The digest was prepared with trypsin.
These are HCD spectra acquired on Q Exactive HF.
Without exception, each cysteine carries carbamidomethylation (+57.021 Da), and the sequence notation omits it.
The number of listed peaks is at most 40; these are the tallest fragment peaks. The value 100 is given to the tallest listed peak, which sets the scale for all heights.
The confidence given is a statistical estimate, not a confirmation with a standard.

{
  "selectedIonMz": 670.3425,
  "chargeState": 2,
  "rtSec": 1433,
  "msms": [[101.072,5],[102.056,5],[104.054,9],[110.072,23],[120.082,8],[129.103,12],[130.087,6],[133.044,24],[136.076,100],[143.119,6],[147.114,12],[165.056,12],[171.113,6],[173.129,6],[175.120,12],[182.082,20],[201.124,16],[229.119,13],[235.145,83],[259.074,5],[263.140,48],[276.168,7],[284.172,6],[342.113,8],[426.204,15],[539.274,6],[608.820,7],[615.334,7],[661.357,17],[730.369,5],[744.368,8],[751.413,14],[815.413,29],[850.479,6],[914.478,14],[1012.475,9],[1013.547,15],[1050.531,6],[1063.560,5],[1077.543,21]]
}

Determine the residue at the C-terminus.
K, lysine.

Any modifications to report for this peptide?
Yes. What should be reported: oxidation on M8.

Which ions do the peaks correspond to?
imm. E = 102.06 | imm. M = 104.05 | imm. H = 110.07 | y1-H2O = 129.10 | y1-NH3 = 130.09 | imm. Y = 136.08 | int VA-CO = 143.12 | y1 = 147.11 | int VA = 171.11 | a2 = 235.15 | b2 = 263.14 | y2 = 284.17 | b3 = 426.20 | y9++ = 539.27 | y5 = 615.33 | y6 = 744.37 | y7-CH4SO = 751.41 | y7 = 815.41 | y8-CH4SO = 850.48 | y8 = 914.48 | y9-CH4SO = 1013.55 | y9 = 1077.54

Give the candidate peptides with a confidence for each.
YVYVAELM[+15.9949]AHK
Confidence in the match: very strong

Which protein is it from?
Paraoxonase (PON1, F7DTV1), residues 267 to 277.